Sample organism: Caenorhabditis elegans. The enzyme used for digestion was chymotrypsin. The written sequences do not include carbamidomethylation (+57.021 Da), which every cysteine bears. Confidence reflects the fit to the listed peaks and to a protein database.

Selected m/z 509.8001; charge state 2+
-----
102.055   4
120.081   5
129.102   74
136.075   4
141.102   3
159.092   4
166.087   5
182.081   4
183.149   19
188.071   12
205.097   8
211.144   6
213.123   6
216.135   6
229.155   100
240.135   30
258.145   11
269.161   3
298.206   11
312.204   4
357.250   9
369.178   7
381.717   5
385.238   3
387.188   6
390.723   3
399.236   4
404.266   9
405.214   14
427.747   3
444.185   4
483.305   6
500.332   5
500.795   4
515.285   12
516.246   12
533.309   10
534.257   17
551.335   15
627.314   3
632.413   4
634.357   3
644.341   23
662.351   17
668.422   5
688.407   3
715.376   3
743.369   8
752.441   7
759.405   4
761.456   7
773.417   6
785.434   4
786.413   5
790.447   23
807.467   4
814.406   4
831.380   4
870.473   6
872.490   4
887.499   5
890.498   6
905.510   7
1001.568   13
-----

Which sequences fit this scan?
KEEKFKPL, secure

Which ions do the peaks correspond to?
imm. E = 102.06, imm. F = 120.08, y2-H2O = 211.14, y2 = 229.16, b2-H2O = 240.14, b2 = 258.15, y3 = 357.25, b3-H2O = 369.18, b3 = 387.19, internal KFK = 404.27, internal EKF = 405.21, precursor-H2O++ = 500.80, b4 = 515.29, internal EKFK = 533.31, internal EEKF = 534.26, y5 = 632.41, a5 = 634.36, b5-H2O = 644.34, b5 = 662.35, y6 = 761.46, b6-NH3 = 773.42, b6 = 790.45, b7-NH3 = 870.47, y7-H2O = 872.49, b7 = 887.50, y7 = 890.50